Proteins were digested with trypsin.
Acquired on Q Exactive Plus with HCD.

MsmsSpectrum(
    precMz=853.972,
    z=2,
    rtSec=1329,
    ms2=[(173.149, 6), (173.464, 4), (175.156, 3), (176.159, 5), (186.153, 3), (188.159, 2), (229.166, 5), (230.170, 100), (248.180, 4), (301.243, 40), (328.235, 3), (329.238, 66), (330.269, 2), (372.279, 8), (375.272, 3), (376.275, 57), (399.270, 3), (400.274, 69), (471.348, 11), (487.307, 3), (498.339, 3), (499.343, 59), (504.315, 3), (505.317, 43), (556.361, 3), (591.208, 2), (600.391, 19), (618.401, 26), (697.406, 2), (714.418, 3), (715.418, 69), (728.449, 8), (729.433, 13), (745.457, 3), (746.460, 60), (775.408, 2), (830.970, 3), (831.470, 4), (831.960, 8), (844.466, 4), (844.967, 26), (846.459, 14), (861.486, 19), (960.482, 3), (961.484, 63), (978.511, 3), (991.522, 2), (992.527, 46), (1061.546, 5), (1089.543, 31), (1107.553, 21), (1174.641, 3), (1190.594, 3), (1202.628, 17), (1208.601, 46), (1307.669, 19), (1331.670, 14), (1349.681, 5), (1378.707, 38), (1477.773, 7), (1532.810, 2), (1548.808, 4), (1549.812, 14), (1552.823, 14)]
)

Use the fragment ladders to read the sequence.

Precursor m/z 853.972, charge 2+, neutral mass 1705.929 Da.

y ions read from the C-terminal end; the starting point is water plus a proton (19.018):
y1 376.275: +357.257 = K(+229.16)
y2 505.317: +129.042 = E
y3 618.401: +113.084 = L/I
y4 746.460: +128.059 = Q
y5 861.486: +115.026 = D
y6 992.527: +131.041 = M
y7 1107.553: +115.026 = D
y8 1208.601: +101.048 = T
y9 1307.669: +99.068 = V
y10 1378.707: +71.038 = A
MH+ minus the last y ion: 328.23 = V with the terminal +229.16

Here is the b series, read from the N-terminus and starting from a proton (1.007):
b1 329.238: +328.231 = V with the terminal +229.16
b2 400.274: +71.036 = A
b3 499.343: +99.069 = V
b4 600.391: +101.048 = T
b5 715.418: +115.027 = D
b6 846.459: +131.041 = M
b7 961.484: +115.025 = D
b8 1089.543: +128.059 = Q
b9 1202.628: +113.085 = L/I
b10 1331.670: +129.042 = E
MH+ - H2O - last b ion: 357.26 = K(+229.16)

The matched peptide reads [TMT6plex]-VAVTDMDQIEK[TMT6plex] and has a calculated mass of 1705.933 Da. Telling L from I takes more than these masses.

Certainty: 99%
Ions assigned: 230.17 tag ion, 301.24 a1, 329.24 b1, 372.28 a2, 376.28 y1, 400.27 b2, 471.35 a3, 487.31 y2-H2O, 499.34 b3, 505.32 y2, 600.39 b4, 618.40 y3, 697.41 b5-H2O, 715.42 b5, 728.45 y4-H2O, 729.43 y4-NH3, 746.46 y4, 844.47 y5-NH3, 844.97 parent-H2O++, 846.46 b6, 861.49 y5, 961.48 b7, 992.53 y6, 1061.55 a8, 1089.54 b8, 1107.55 y7, 1190.59 y8-H2O, 1202.63 b9, 1208.60 y8, 1307.67 y9, 1331.67 b10, 1378.71 y10